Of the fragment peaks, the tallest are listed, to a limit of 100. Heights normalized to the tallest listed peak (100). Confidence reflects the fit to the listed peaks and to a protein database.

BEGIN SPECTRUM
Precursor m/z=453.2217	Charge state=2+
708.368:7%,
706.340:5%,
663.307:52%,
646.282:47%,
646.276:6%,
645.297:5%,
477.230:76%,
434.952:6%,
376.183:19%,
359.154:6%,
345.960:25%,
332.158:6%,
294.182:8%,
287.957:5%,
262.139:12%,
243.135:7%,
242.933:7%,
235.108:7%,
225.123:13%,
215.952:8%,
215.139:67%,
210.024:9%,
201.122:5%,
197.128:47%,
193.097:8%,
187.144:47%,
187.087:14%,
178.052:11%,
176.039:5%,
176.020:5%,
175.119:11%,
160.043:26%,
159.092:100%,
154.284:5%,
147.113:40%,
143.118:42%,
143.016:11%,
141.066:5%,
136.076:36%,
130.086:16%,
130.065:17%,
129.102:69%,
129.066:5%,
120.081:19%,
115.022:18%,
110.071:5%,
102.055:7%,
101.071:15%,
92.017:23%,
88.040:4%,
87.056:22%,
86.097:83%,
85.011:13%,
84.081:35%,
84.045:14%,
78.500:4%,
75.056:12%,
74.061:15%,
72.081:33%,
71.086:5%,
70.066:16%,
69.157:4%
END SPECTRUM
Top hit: ELWTNDK (highly likely)
Modified residues: none | Formula: C40H60N10O14 | Monoisotopic mass: 904.4290 Da | Precursor mass error: -0.2 ppm | Order not shown by the fragments: E1-L2
Assignments:
Imm-T: 74.061
Imm-E-H2O: 84.045
Imm-K-NH3: 84.081
Imm-L/I: 86.097
Imm-N: 87.056
Imm-D: 88.040
a1: 102.055
y1-H2O: 129.102
y1-NH3: 130.086
y1: 147.113
Imm-W: 159.092
a2: 215.139
b2-H2O: 225.123
b2: 243.135
y2: 262.139
y5²⁺: 332.158
y3-NH3: 359.154
y3: 376.183
y4: 477.230
y5-H2O: 645.297
y5-NH3: 646.282
y5: 663.307

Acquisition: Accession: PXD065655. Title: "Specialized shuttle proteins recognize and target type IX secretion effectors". Origin (species): Flavobacterium johnsoniae. The sample: strain: CJ1827 (streptomycin-resistant derivative of ATCC 17061); material: cell lysate; medium: Casitone Yeast Extract (CYE); extract: anti-GFP co-immunoprecipitation after DSSO cross-linking. The peptides result from digestion with trypsin. Measured on Q Exactive Plus. The peak lists were processed by MaxQuant, which moves fragments of known charge to their 1+ m/z.